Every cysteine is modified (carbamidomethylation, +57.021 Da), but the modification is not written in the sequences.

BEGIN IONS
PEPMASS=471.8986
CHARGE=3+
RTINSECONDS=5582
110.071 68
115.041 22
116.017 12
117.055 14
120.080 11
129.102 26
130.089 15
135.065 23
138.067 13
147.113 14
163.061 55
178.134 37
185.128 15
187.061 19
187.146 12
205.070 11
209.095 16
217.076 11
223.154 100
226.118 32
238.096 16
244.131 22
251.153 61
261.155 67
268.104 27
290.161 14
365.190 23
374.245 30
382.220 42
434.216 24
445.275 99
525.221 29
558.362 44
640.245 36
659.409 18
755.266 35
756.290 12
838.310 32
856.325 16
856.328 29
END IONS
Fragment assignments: {"147.113": "y1 +K", "261.155": "y2 +N", "374.245": "y3 +L", "445.275": "y4 +A", "558.362": "y5 +L", "659.409": "y6 +T", "251.153": "b2 +HI", "365.190": "b4 +GG", "525.221": "b5 +C", "640.245": "b6 +D", "755.266": "b7 +D", "856.325": "b8 +T", "129.102": "y1-18", "244.131": "y2-17", "290.161": "b3-18", "838.310": "b8-18", "223.154": "a2", "185.128": "int. LA", "110.071": "immonium H"}
Hits:
  HIGGCDDTLALNK: possible, 50%
  HIGGCDDTIALNK: possible, 50%
Mass alone cannot separate the I and L versions.
Measured neutral mass: 1412.674 Da

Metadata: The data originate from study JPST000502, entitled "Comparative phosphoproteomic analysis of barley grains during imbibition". Sample details: organism: Hordeum vulgare; strain: Golden Promise; material: embryo; extract: phosphopeptide enrichment (HAMMOC, titania). For digestion, trypsin was used. These spectra were measured on TripleTOF 5600.